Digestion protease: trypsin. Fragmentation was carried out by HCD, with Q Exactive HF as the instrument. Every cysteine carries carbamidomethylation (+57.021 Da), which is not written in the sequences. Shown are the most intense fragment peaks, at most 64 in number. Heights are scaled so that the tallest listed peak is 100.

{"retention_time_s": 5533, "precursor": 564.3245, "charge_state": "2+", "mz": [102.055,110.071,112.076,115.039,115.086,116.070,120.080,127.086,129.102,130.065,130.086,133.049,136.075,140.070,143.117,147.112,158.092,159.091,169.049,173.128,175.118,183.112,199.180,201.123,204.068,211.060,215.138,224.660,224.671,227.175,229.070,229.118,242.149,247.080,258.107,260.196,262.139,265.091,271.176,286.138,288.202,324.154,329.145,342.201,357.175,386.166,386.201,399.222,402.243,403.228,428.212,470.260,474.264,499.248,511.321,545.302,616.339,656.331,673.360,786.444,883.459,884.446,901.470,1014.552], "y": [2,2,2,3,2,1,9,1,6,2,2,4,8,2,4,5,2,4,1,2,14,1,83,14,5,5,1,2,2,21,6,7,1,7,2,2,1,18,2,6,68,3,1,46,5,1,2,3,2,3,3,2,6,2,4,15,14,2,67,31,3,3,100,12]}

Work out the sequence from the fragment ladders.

At charge 2+, a precursor m/z of 564.3245 gives a neutral mass of 1126.634 Da.

y ions, from the C-terminus, starting at water plus a proton (19.018):
y1 175.118: +156.100 = R
y2 288.202: +113.084 = L/I
y3 403.228: +115.026 = D
y4 474.264: +71.036 = A
y5 545.302: +71.038 = A
y6 616.339: +71.037 = A
y7 673.360: +57.021 = G
y8 786.444: +113.084 = L/I
y9 901.470: +115.026 = D
y10 1014.552: +113.082 = L/I
Interval from the last y ion to the full peptide (MH+): 113.09 = L/I

b series, N-terminal residue first, counted from a proton (1.007):
b2 227.175: +226.168 = a mass that would fit L/I + L/I
b3 342.201: +115.026 = D

The matched peptide is IIDLGAAADLR, calculated mass 1126.635 Da. Caveat: nothing in these steps tells L from I.

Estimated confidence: 99%
Annotated peaks:
175.118,y_1 +R
288.202,y_2 +L
403.228,y_3 +D
474.264,y_4 +A
545.302,y_5 +A
616.339,y_6 +A
673.360,y_7 +G
786.444,y_8 +L
901.470,y_9 +D
1014.552,y_10 +I
227.175,b_2 +II
342.201,b_3 +D
158.092,y_1-NH3
271.176,y_2-NH3
386.201,y_3-NH3
656.331,y_7-NH3
883.459,y_9-H2O
884.446,y_9-NH3
199.180,a_2
201.123,ID-CO internal
229.118,ID internal
242.149,LGA internal
258.107,AAD internal
286.138,DLG internal
329.145,AAAD internal
357.175,DLGA internal
399.222,IDLG internal